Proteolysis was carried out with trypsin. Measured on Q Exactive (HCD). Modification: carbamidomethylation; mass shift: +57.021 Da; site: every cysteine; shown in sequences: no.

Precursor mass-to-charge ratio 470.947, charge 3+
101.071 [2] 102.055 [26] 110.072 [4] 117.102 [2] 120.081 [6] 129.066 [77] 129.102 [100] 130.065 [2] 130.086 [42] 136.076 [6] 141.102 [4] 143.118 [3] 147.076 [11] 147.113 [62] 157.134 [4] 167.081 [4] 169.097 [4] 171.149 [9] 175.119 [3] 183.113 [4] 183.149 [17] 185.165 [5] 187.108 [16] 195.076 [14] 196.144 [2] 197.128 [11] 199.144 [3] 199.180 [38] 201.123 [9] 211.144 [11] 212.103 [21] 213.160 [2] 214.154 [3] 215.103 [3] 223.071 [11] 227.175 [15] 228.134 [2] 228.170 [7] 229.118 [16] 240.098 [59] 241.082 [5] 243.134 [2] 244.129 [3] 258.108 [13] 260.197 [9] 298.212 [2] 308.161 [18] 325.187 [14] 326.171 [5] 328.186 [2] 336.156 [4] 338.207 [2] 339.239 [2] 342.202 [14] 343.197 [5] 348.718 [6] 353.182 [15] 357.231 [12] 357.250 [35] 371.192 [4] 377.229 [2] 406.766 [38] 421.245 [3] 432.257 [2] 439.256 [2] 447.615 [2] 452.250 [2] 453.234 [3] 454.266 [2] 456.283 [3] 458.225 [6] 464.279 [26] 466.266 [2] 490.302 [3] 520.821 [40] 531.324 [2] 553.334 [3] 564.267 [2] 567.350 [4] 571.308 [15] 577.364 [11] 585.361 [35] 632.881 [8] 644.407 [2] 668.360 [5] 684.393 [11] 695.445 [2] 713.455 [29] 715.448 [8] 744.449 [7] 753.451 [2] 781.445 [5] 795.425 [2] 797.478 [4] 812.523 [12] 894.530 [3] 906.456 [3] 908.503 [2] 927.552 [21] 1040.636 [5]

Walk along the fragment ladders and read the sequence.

The precursor appears at m/z 470.947 with charge 3+; its neutral mass is 1409.819 Da.

The y ions, taken from the C-terminus, build up from water plus a proton (19.018):
y1 147.113: +128.095 = K
y2 260.197: +113.084 = L/I
y3 357.250: +97.053 = P
y5 585.361: +228.111 = possibly D + L/I, or E + V, or M + P (order not shown)
y6 713.455: +128.094 = K
y7 812.523: +99.068 = V
y8 927.552: +115.029 = D
y9 1040.636: +113.084 = L/I
MH+ exceeds the last y ion by 370.19, corresponding to a gap that this step does not resolve

b ladder from the N-terminus, baseline proton = 1.007:
b2 258.108: +257.101 = possibly A + W, or C(+57.02) + P, or E + Q (order not shown)
b3 371.192: +113.084 = L/I

Sequence with mass gaps: (257.101 Da)LLDVK(228.111 Da)PLK. Mass does not tell L from I, so L stands for either.

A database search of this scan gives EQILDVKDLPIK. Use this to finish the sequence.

257.101 Da is EQ, whose residues add up to 257.101.
228.111 Da is DL, whose residues add up to 228.111.
The peptide's calculated mass is 1409.813 Da.

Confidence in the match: 0.99
Marked peaks: 129.102: y_1-H2O, 147.113: y_1, 240.098: b_2-H2O, 130.086: y_1-NH3, 520.821: y_9^2+, 199.180: int IL-CO, 406.766: y_7^2+, 357.250: y_3, 585.361: y_5, 713.455: y_6, 464.279: y_8^2+, 102.055: a_1, 927.552: y_8, 183.149: int LP-CO, 187.108: int DV-CO, 229.118: int LD, 227.175: int IL, 353.182: b_3-H2O, 342.202: int ILD, 258.108: b_2, 812.523: y_7, 357.231: y_6^2+, 211.144: int LP, 577.364: y_10^2+, 201.123: int LD-CO, 260.197: y_2, 632.881: y_11-NH3^2+, 228.170: int VK, 348.718: y_6-NH3^2+, 458.225: int DVKD, 343.197: a_3, 241.082: b_2-NH3, 326.171: int DLP, 1040.636: y_9, 567.350: y_5-H2O, 371.192: b_3, 456.283: int LDVK, 215.103: int DV, 244.129: int KD, 101.071: immonium Q, 454.266: int KDLP, 328.186: int LDV, 339.239: y_3-H2O, 466.266: b_4-H2O, 439.256: int DLPI, 695.445: y_6-H2O